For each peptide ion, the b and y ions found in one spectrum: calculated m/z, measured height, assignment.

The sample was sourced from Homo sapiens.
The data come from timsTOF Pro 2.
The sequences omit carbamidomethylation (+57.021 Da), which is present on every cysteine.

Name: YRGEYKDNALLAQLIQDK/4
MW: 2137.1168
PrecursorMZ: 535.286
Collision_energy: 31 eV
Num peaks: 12
262.140 696 y2
456.714 999 b7++
503.282 401 y4
549.254 863 b9++
605.796 885 b10++
616.366 802 y5
669.299 477 b5
744.425 651 y6
815.462 469 y7
912.421 371 b7
1097.501 318 b9
1210.585 530 b10

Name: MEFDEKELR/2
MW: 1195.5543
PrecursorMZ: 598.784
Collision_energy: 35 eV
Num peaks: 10
261.090 599 b2
523.186 377 b4
545.341 588 y4
652.228 477 b5
674.383 777 y5
789.410 511 y6
909.366 522 b7
936.479 999 y7
1022.450 533 b8
1065.521 699 y8

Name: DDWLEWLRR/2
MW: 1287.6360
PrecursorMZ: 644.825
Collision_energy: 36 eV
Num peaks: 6
417.140 819 b3
444.304 871 y3
630.383 999 y4
759.426 615 y5
845.346 973 b6
1114.532 704 b8